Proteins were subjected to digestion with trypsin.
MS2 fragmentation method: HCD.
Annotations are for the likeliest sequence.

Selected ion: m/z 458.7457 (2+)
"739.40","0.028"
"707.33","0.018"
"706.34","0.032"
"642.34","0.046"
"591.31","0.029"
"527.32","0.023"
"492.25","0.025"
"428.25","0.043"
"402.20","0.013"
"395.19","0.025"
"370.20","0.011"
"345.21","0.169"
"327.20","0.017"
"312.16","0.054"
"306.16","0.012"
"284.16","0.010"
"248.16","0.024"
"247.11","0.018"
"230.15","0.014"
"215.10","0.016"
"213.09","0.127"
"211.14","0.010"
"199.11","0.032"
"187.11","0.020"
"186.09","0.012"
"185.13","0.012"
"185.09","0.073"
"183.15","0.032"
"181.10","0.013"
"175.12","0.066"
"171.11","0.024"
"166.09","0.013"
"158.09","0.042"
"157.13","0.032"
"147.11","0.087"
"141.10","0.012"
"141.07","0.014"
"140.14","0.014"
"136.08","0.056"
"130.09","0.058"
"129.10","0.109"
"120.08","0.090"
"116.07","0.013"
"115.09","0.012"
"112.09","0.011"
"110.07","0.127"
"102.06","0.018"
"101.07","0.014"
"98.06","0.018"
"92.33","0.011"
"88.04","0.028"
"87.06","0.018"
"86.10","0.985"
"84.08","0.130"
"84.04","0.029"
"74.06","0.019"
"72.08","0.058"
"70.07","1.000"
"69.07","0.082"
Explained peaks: y(1) (147.11); y(2) (248.16); y(3) (345.21); y(4) (492.25); y(5) (591.31); y(6) (706.34); y(7)^2 (402.20); b(2) (211.14); y(1)-H2O (129.10); y(1)-NH3 (130.09); y(2)-H2O (230.15); y(3)-H2O (327.20); y(4)-CH4SO (428.25); y(5)-CH4SO (527.32); y(6)-CH4SO (642.34); y(7)-CH4SO (739.40); y(7)-CH4SO^2 (370.20); a(2) (183.15); internal PT-CO (171.11); internal PT-H2O (181.10); internal PD-CO (185.09); internal DV-CO (187.11); internal PT (199.11); internal PD (213.09); internal DV (215.10); internal VM[+15.9949] (247.11); internal PDV (312.16); Imm-P (70.07); Imm-V (72.08); Imm-T (74.06); Imm-K-NH3 (84.08); Imm-L/I (86.10); Imm-D (88.04)
ID: IPDVM[+15.9949]PTK
Match confidence: secure
PTMs: oxidation on M5
Formula: C40H69N9O13S
Explained intensity: 81%
Bond coverage: 7 of 7
Observed mass: 915.477 Da